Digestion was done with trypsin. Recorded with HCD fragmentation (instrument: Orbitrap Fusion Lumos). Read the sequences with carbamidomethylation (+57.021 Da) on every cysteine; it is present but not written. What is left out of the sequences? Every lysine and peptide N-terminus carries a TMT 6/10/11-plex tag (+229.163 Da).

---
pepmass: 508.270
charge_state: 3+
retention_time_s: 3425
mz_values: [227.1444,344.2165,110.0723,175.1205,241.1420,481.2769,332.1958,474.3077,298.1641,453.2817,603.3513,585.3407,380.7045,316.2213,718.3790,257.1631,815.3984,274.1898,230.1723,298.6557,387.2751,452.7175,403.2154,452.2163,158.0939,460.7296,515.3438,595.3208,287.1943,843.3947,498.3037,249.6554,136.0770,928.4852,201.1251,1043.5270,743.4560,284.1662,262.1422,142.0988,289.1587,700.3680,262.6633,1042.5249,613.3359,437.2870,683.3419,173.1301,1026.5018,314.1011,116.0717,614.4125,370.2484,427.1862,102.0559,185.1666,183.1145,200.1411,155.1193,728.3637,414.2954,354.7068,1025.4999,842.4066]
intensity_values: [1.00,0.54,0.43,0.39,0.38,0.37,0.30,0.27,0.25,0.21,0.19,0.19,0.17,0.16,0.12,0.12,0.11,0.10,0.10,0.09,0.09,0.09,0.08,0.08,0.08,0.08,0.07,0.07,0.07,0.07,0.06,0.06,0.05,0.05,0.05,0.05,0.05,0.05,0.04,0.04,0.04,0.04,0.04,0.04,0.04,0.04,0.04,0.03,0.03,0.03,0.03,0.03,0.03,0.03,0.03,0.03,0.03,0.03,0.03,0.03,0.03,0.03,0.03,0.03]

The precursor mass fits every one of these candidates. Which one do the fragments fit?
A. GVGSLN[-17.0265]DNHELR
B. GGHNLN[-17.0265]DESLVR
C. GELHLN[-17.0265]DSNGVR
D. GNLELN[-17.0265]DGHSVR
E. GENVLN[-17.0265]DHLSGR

Option B.

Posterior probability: 0.90
Peak labels:
102.0559	immonium E
110.0723	immonium H
158.0939	y1-NH3+
173.1301	internal-SL-CO
175.1205	y1+
183.1145	internal-SL-H2O
201.1251	internal-SL
230.1723	tag ion
241.1420	b3++
257.1631	y2-NH3+
274.1898	y2+
287.1943	b1+
289.1587	b4-H2O++
298.1641	b4++
316.2213	a2+
344.2165	b2+
354.7068	b5++
370.2484	y3-NH3+
387.2751	y3+
403.2154	b6++
452.2163	b7-NH3++
452.7175	b7-NH3++ 13C
453.2817	a3+
460.7296	b7++
474.3077	y4+
481.2769	b3+
585.3407	y5-H2O+
595.3208	b4+
603.3513	y5+
700.3680	y6-H2O+
718.3790	y6+
815.3984	y7+
928.4852	y8+
1025.4999	y9-NH3+
1026.5018	y9-NH3+ 13C
1042.5249	y9+